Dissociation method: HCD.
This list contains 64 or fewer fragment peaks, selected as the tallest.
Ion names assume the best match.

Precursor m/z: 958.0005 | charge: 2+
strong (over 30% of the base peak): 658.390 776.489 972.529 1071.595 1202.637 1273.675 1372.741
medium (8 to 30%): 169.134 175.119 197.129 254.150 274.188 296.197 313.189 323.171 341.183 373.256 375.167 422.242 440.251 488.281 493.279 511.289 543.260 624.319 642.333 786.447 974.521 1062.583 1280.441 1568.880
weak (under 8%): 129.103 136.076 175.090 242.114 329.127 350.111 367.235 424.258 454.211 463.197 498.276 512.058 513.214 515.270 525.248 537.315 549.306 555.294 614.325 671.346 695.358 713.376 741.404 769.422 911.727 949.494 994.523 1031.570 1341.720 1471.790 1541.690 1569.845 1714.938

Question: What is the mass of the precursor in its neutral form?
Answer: 1913.986 Da, calculated as (m/z − 1.00728) × 2.

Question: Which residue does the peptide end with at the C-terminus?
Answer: The residue is arginine (R).

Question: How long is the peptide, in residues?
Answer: Number of residues: 18.

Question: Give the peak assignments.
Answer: 169.13 -> internal-PV-CO; 175.09 -> a2; 175.12 -> y1; 197.13 -> internal-PV; 242.11 -> internal-SGP; 254.15 -> internal-GPV; 274.19 -> y2; 296.20 -> internal-PVV; 329.13 -> b4-H2O; 341.18 -> internal-SGPV; 367.24 -> internal-PVVA; 373.26 -> y3; 488.28 -> y4; 498.28 -> internal-PVVAM; 525.25 -> b6-H2O; 543.26 -> b6; 624.32 -> b7-H2O; 642.33 -> b7; 658.39 -> y6; 695.36 -> b8-H2O; 769.42 -> y7-NH3; 786.45 -> y7; 949.49 -> parent-NH3 2+; 972.53 -> y8; 1071.60 -> y9; 1202.64 -> y10; 1273.68 -> y11; 1372.74 -> y12

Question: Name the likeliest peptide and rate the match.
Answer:
1) MASGPVVAMVWQGLDVVR	0.99

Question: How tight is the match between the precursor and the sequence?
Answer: The error is +0.5 ppm, given a calculated m/z of 958.0001.